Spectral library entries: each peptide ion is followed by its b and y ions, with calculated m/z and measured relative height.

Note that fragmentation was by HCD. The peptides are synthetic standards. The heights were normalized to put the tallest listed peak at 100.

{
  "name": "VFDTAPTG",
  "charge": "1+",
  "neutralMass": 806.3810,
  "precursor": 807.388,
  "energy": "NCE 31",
  "peak_mz": [177.087,247.144,274.140,345.177,362.171,463.219,534.256],
  "abundance": [8,10,100,10,14,8,7],
  "annotation": ["y2+","b2+","y3+","y4+","b3+","b4+","b5+"]
}

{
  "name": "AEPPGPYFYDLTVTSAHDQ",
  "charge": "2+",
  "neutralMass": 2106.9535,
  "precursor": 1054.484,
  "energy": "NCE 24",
  "peak_mz": [399.162,658.279,905.918,954.444,1810.828],
  "abundance": [1,1,2,100,2],
  "annotation": ["y3+","y6+","y16++","y17++","y16+"]
}

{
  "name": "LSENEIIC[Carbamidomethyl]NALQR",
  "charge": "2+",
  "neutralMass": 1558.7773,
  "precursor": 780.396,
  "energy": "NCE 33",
  "peak_mz": [175.119,201.123,303.178,330.166,416.262,437.732,444.209,487.299,573.251,601.342,686.336,761.372,874.456,987.540,1116.583,1230.626,1359.669,1446.701],
  "abundance": [13,9,11,2,10,1,5,9,16,18,5,74,100,48,17,16,4,4],
  "annotation": ["y1+","b2+","y2+","b3+","y3+","y7++","b4+","y4+","b5+","y5+","b6+","y6+","y7+","y8+","y9+","y10+","y11+","y12+"]
}

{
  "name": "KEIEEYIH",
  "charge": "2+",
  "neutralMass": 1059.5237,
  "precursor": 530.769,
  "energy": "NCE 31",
  "peak_mz": [156.077,258.145,269.161,371.229,432.224,500.271,561.267,629.314,690.309,792.377,803.393,905.461,932.436],
  "abundance": [100,7,17,6,8,3,8,5,13,13,26,12,20],
  "annotation": ["y1+","b2+","y2+","b3+","y3+","b4+","y4+","b5+","y5+","b6+","y6+","b7+","y7+"]
}

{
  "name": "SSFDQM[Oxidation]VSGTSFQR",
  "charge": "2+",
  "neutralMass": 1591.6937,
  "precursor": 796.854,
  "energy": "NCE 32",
  "peak_mz": [175.071,175.119,303.178,322.140,437.167,450.246,537.278,565.225,578.774,638.326,695.347,712.261,782.379,811.329,881.448,1028.483,1156.542,1271.568],
  "abundance": [7,10,7,2,8,8,16,4,1,9,38,5,100,2,52,17,6,7],
  "annotation": ["b2+","y1+","y2+","b3+","b4+","y3+","y4+","b5+","y10++","y5+","y6+","b6+","y7+","b7+","y8+","y9+","y10+","y11+"]
}

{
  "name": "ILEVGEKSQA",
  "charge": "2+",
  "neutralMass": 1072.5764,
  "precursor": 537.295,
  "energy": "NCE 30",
  "peak_mz": [227.175,305.146,356.218,433.241,480.753,562.283,619.305,641.350,718.373,847.416,856.477,960.500],
  "abundance": [100,5,51,15,8,9,74,12,69,99,7,20],
  "annotation": ["b2+","y3+","b3+","y4+","y9++","y5+","y6+","b6+","y7+","y8+","b8+","y9+"]
}

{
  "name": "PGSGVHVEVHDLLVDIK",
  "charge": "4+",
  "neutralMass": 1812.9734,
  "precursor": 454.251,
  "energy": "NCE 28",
  "peak_mz": [147.113,155.081,260.197,268.135,299.135,317.669,333.838,372.181,375.224,382.190,398.203,409.875,431.725,447.570,472.933,474.292,476.777,500.254,518.935,526.311,535.262,553.974,557.767,572.981,587.376,590.832,614.309,634.331,640.366,670.852,700.460,708.896,720.386,763.373,777.899,815.487,862.442],
  "abundance": [35,4,100,19,4,4,20,76,9,10,12,38,6,18,2,16,4,10,33,4,8,3,75,16,23,3,45,2,6,15,10,4,3,5,7,12,6],
  "annotation": ["y1+","b2+","y2+","b6++","b4+","b7++","b10+++","b11+++","y3+","b8++","b5+","b12+++","b9++","b13+++","y12+++","y4+","y8++","b10++","b15+++","y9++","b6+","y15+++","b11++","y16+++","y5+","y10++","b12++","b7+","y11++","b13++","y6+","y12++","b14++","b8+","b15++","y7+","b9+"]
}

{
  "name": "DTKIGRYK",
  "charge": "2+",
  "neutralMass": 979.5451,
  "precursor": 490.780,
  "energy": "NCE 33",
  "peak_mz": [147.113,217.082,258.145,310.176,318.695,345.177,382.742,417.727,433.266,458.261,466.277,523.299,636.383,671.383,764.478,834.447],
  "abundance": [10,5,2,3,3,3,24,2,24,7,2,58,100,2,22,2],
  "annotation": ["y1+","b2+","b5++","y2+","y5++","b3+","y6++","b7++","y7++","b4+","y3+","y4+","y5+","b6+","y6+","b7+"]
}

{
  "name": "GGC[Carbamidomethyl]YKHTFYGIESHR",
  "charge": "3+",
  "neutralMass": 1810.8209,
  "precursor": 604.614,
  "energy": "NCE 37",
  "peak_mz": [115.050,175.119,200.109,275.081,312.178,349.683,352.153,399.210,402.677,431.214,438.144,476.211,528.253,557.742,566.239,641.337,698.358,703.298,804.346,861.421,951.414,1008.490,1109.537,1246.596],
  "abundance": [9,42,2,23,8,2,12,40,15,6,2,9,54,2,2,18,100,6,9,68,6,22,12,3],
  "annotation": ["b2+","y1+","y3++","b3+","y2+","y6++","b6++","y3+","b7++","y7++","b4+","b8++","y4+","b9++","b5+","y5+","y6+","b6+","b7+","y7+","b8+","y8+","y9+","y10+"]
}

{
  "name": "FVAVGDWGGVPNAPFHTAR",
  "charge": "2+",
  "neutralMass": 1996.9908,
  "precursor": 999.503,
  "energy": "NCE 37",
  "peak_mz": [175.119,246.156,247.144,318.181,347.204,484.263,505.762,728.384,799.421,889.420,913.464,1010.517,1109.585,1166.607,1223.628,1409.707,1524.734,1581.756],
  "abundance": [16,4,59,37,5,10,5,26,8,4,5,100,7,15,23,16,6,12],
  "annotation": ["y1+","y2+","b2+","b3+","y3+","y4+","y9++","y6+","y7+","b9+","y8+","y9+","y10+","y11+","y12+","y13+","y14+","y15+"]
}

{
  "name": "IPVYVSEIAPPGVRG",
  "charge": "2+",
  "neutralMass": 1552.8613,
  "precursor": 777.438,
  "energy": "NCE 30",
  "peak_mz": [211.144,232.140,310.213,388.230,473.276,485.283,572.344,582.336,653.373,659.376,720.896,766.457,788.419,895.500,901.503,972.540,982.532,1081.600,1244.663,1343.732,1440.785],
  "abundance": [33,1,23,2,23,6,14,100,54,4,13,33,17,20,5,5,87,40,43,20,4],
  "annotation": ["b2+","y2+","b3+","y4+","b4+","y5+","b5+","y6+","y7+","b6+","y14++","y8+","b7+","y9+","b8+","b9+","y10+","y11+","y12+","y13+","y14+"]
}

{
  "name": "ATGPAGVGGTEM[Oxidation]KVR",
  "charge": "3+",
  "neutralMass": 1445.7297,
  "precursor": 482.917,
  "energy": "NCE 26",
  "peak_mz": [173.092,175.119,418.718,447.229,496.763,525.274,549.318,560.793,609.319,637.830,688.354,836.429,893.451,992.519,1049.541],
  "abundance": [15,2,2,20,9,41,1,26,31,100,10,2,13,2,2],
  "annotation": ["b2+","y1+","y7++","y8++","y9++","y10++","y4+","y11++","y12++","y13++","y14++","y7+","y8+","y9+","y10+"]
}

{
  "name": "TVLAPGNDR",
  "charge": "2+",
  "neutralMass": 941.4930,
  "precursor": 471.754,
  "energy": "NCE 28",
  "peak_mz": [175.119,201.123,279.635,314.207,315.154,385.245,461.210,558.263,629.300,742.384],
  "abundance": [6,59,40,32,3,8,3,100,40,91],
  "annotation": ["y1+","b2+","y5++","b3+","y6++","b4+","y4+","y5+","y6+","y7+"]
}

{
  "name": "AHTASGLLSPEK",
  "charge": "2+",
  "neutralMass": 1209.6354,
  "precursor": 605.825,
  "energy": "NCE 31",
  "peak_mz": [147.113,209.103,310.151,373.208,460.240,570.306,573.324,638.326,743.430,830.462,838.442,901.499,1002.547],
  "abundance": [27,100,18,37,20,14,6,6,6,11,8,31,66],
  "annotation": ["y1+","b2+","b3+","y3+","y4+","y11++","y5+","b7+","y7+","y8+","b9+","y9+","y10+"]
}